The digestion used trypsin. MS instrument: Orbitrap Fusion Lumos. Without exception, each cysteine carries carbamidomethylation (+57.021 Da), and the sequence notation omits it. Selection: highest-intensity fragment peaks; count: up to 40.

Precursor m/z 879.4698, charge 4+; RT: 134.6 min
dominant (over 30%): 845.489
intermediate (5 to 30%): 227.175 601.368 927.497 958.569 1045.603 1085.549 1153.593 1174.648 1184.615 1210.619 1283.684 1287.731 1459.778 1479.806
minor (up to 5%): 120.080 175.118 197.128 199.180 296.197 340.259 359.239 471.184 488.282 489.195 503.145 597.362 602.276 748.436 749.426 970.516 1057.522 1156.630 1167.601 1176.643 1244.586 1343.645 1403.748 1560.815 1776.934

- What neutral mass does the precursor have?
  Subtract 1.00728 from the m/z and multiply the result by 4: 3513.850 Da.

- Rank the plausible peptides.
  LLLAGESTNADVVITEIGGTTGDIESLPFIEAIR
Chance of being right: 0.99

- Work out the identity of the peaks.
  y1 (175.118), y3 (359.239), y4 (488.282), y5 (601.368), y6 (748.436), y7 (845.489), y8 (958.569), y9 (1045.603), y10 (1174.648), y11 (1287.731), y13 (1459.778), y14 (1560.815), b2 (227.175), b3 (340.259), b6 (597.362), b10 (970.516), b11 (1085.549), b12 (1184.615), b13 (1283.684), y10-H2O (1156.630), b12-NH3 (1167.601), b15-H2O (1479.806), a2 (199.180), imm. F (120.080)

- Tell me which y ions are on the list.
  y1, y3, y4, y5, y6, y7, y8, y9, y10, y11, y13 and y14.

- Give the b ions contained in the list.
  b2, b3, b6, b10, b11, b12 and b13.